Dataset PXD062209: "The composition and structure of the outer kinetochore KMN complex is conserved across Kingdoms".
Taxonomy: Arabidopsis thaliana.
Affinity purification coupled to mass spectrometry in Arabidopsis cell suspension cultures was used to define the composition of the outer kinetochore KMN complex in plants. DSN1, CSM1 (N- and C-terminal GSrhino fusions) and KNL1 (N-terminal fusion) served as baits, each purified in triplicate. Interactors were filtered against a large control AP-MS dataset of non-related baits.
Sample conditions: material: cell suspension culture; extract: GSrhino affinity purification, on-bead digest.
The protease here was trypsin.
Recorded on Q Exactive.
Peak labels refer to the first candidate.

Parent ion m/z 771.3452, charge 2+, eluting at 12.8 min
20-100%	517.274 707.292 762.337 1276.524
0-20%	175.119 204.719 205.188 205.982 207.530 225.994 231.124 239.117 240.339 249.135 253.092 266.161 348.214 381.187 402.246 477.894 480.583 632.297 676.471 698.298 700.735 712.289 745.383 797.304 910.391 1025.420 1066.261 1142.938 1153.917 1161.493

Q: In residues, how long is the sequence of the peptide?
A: It has 13 residues.

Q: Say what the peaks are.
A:
175.119 y1
402.246 y3
517.274 y4
632.297 y5
745.383 y6
1161.493 y10
1276.524 y11
707.292 y12++
266.161 b2
381.187 b3
797.304 b7
910.391 b8
1025.420 b9
698.298 y12-H2O++
249.135 b2-NH3
762.337 parent-H2O++
253.092 int HD

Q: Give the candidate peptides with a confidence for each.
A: KHDGDEDLN(deam)DVQR
P(correct): 99%

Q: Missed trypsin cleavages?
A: 1 missed: after K1.